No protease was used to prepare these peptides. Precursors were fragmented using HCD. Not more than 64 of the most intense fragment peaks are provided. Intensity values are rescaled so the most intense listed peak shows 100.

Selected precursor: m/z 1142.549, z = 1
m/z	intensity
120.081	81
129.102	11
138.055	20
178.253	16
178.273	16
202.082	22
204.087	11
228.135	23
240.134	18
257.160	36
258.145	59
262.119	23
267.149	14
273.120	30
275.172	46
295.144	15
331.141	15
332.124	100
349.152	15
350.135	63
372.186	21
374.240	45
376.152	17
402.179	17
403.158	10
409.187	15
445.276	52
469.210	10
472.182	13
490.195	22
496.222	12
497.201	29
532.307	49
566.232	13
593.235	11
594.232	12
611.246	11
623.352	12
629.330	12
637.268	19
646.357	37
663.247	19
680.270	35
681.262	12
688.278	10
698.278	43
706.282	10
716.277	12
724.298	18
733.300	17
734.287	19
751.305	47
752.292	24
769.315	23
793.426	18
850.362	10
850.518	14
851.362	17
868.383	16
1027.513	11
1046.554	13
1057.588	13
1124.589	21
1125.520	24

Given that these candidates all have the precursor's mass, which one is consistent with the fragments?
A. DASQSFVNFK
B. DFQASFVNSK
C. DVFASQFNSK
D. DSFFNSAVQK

Candidate D: DSFFNSAVQK. Match counts for b and y ions: 1 for A, 1 for B, 1 for C and 13 for D.

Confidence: 0.99
What each peak is:
m/z 120.081: imm(F)
m/z 350.135: b3
m/z 258.145: int(SAV)
m/z 445.276: y4
m/z 532.307: y5
m/z 751.305: b7-18
m/z 275.172: y2
m/z 374.240: y3
m/z 698.278: b6
m/z 646.357: y6
m/z 257.160: y2-18
m/z 680.270: b6-18
m/z 273.120: int(NSA)
m/z 497.201: b4
m/z 752.292: b7-17
m/z 1125.520: precursor-17
m/z 769.315: b7
m/z 228.135: int(VQ)
m/z 262.119: int(FN)
m/z 202.082: int(NS)
m/z 372.186: int(NSAV)
m/z 793.426: y7
m/z 240.134: int(SAV-18)
m/z 851.362: b8-17
m/z 868.383: b8
m/z 331.141: int(FNS-18)
m/z 295.144: int(FF)
m/z 349.152: int(FNS)
m/z 409.187: int(FFN)
m/z 267.149: int(FF-28)
m/z 629.330: y6-17
m/z 496.222: int(SFFN)
m/z 611.246: b5
m/z 129.102: y1-18
m/z 593.235: b5-18
m/z 1027.513: y9
m/z 469.210: a4
m/z 850.362: b8-18